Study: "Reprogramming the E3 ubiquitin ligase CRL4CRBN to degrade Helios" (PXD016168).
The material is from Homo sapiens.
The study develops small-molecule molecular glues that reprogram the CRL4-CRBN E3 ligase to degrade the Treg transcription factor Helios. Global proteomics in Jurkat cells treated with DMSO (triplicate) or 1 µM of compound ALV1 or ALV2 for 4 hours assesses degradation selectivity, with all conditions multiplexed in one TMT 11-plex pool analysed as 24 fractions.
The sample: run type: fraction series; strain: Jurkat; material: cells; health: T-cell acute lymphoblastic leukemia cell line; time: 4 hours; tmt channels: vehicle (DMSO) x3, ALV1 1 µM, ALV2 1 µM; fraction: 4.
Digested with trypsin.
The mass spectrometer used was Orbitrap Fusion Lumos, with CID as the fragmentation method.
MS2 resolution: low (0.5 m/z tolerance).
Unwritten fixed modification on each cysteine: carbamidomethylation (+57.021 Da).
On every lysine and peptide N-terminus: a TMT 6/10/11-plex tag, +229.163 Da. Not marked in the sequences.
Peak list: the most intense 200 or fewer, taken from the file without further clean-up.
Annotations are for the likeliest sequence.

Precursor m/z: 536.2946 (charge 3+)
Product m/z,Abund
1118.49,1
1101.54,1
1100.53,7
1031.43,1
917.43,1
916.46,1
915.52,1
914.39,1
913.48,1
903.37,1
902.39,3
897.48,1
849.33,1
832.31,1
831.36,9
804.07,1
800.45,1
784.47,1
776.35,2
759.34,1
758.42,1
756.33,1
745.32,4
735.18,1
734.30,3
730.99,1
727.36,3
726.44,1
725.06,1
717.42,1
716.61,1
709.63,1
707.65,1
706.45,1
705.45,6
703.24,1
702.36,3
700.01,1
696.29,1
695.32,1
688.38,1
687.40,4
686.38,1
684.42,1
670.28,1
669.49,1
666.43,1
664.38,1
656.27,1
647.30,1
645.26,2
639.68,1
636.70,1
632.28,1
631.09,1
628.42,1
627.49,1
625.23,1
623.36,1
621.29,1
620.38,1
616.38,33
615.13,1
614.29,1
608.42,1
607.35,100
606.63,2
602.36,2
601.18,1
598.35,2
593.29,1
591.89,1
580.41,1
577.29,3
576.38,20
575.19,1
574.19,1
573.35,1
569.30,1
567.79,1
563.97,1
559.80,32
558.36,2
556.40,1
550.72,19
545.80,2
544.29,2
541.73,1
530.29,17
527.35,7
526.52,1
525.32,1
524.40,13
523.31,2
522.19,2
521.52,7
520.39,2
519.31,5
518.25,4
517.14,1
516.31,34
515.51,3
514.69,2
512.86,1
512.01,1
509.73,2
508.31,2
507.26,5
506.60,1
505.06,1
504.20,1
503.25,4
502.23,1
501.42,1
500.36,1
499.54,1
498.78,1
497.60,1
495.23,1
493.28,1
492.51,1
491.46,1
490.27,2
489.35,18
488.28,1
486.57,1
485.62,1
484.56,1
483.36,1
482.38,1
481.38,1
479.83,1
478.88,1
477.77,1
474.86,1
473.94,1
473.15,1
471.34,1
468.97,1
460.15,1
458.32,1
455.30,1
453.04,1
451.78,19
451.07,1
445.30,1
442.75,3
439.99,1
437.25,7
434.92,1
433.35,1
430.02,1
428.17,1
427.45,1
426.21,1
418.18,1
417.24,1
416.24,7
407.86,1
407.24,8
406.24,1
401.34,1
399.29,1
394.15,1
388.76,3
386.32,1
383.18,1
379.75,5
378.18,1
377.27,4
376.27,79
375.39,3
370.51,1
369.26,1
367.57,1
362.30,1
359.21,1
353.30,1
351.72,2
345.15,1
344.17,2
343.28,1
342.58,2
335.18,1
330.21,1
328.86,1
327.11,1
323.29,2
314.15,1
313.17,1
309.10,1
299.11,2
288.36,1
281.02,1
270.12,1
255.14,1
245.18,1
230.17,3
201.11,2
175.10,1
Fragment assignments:
m/z 376.27: y1
m/z 377.27: y1 isotope
m/z 388.76: y5++
m/z 407.24: b7-H2O++
m/z 416.24: b2
m/z 417.24: b2 isotope
m/z 442.75: b8-H2O++
m/z 451.78: b8++
m/z 489.35: y2
m/z 490.27: y2 isotope
m/z 507.26: b9-H2O++
m/z 516.31: b9++
m/z 530.29: precursor-H2O+++
m/z 550.72: b10-H2O++
m/z 558.36: y3-H2O
m/z 559.80: b10++
m/z 576.38: y3
m/z 577.29: y3 isotope
m/z 607.35: b11-H2O++
m/z 616.38: b11++
m/z 687.40: y4-H2O
m/z 688.38: y4-H2O isotope
m/z 702.36: b6
m/z 703.24: b6 isotope
m/z 705.45: y4
m/z 706.45: y4 isotope
m/z 831.36: b7
m/z 832.31: b7 isotope
m/z 902.39: b8
m/z 903.37: b8 isotope
m/z 1100.53: b10-H2O
m/z 1101.54: b10-H2O isotope
ID: DAGAGTEAESLK
Assignment confidence: 99%
Alternative assignments: none
PTMs: only the fixed ones
Monoisotopic mass: 1605.8616 Da
Precursor mass error: +0.3 ppm
Cleavages seen: 7 of 11
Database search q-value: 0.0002
From protein: Glutamate-rich protein 5 (ERICH5, Q6P6B1)
Residues: 133-144
Taxon: Homo sapiens
Stretches of unproven order: D1-A2, G3-T6